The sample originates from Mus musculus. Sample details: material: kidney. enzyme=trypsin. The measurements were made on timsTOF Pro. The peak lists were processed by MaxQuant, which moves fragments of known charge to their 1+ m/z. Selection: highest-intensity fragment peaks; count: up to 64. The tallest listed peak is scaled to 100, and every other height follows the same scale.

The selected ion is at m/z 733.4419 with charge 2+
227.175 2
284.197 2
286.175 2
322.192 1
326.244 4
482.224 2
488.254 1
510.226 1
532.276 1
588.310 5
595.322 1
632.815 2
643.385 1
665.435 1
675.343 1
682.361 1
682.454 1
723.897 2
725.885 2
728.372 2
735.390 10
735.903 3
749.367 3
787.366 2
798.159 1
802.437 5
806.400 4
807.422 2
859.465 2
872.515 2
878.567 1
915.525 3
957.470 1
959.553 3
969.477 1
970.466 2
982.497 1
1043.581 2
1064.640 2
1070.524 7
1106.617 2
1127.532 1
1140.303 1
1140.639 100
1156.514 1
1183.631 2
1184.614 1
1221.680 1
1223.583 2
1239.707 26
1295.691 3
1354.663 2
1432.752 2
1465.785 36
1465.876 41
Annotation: y5+ at 588.310, y6+ at 802.437, y7+ at 915.525, y8+ at 1043.581, y9+ at 1140.639, y10+ at 1239.707, b2+ at 227.175, b3+ at 326.244, b7+ at 878.567, b9+ at 1064.640, precursor+ at 1465.876
Rank 1: IIVPQLK[hydroxyisobutyryl]GEVQR 0.90
PTMs: hydroxyisobutyrylation on K7
Chemical formula: C66H116N18O19
Precursor mass error: +1.9 ppm
Matched intensity: 61%
Cleavages seen: 7 of 11